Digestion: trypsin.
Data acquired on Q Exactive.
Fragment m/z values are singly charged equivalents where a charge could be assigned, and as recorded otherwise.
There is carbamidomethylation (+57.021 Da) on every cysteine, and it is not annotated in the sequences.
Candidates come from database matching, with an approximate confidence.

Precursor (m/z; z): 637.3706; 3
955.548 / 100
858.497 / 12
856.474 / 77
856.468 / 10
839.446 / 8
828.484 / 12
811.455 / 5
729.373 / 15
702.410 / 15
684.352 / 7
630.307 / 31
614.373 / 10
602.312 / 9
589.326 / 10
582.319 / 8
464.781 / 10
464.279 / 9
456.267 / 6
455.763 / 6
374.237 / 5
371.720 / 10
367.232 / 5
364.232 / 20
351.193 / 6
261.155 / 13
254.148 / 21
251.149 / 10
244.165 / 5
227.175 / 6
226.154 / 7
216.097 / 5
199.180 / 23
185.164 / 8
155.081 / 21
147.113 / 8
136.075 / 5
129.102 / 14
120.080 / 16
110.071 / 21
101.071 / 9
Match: LLHIHQNVPGVLSQINK (0.99)
Modifications: none | Elemental formula: C86H144N26O23 | Calculated mass: 1909.0898 Da | Error: +0.1 ppm | Explained intensity: 74% | Backbone bonds with an ion: 12 of 16 | Neutral mass: 1909.090 Da | Order not fixed by the main ion series: I4-H5, G10-V11, S13-Q14
Fragment annotation: 147.113 [y1] | 261.155 [y2] | 374.237 [y3] | 589.326 [y5] | 702.410 [y6] | 858.497 [y8] | 227.175 [b2] | 364.232 [b3] | 614.373 [b5] | 371.720 [b6++] | 856.474 [b7] | 955.548 [b8] | 129.102 [y1-H2O] | 839.446 [b7-NH3] | 199.180 [a2] | 828.484 [a7] | 155.081 [int. PG] | 216.097 [int. SQ] | 251.149 [int. LH] | 254.148 [int. VPG] | 367.232 [int. PGVL] | 582.319 [int. PGVLSQ] | 101.071 [imm. Q] | 110.071 [imm. H]